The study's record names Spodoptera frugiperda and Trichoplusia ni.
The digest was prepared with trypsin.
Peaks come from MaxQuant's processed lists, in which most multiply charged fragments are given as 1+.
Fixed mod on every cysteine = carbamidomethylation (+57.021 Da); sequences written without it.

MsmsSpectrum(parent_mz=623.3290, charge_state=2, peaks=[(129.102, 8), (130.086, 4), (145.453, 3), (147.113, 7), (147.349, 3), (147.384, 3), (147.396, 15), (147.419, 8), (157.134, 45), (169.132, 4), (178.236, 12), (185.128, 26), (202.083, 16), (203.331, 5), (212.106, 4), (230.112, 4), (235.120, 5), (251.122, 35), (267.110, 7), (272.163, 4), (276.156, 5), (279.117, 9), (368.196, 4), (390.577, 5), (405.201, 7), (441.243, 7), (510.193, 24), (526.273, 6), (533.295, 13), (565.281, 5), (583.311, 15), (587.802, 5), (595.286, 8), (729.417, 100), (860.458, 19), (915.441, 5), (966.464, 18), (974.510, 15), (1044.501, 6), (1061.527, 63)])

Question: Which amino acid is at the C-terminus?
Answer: That is lysine (K).

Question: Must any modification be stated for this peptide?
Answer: The answer is no.

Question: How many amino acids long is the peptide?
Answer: 11 residues.

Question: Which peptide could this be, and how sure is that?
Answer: ALSNMPVKEEK
Confidence: 0.99

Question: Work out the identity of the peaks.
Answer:
129.102,y1-H2O
130.086,y1-NH3
147.113,y1
157.134,a2
185.128,b2
202.083,internal SN
272.163,b3
276.156,y2
368.196,b4-H2O
405.201,y3
533.295,y4
583.311,internal PVKEE
587.802,y10(2+)
729.417,y6
860.458,y7
974.510,y8
1044.501,y9-NH3
1061.527,y9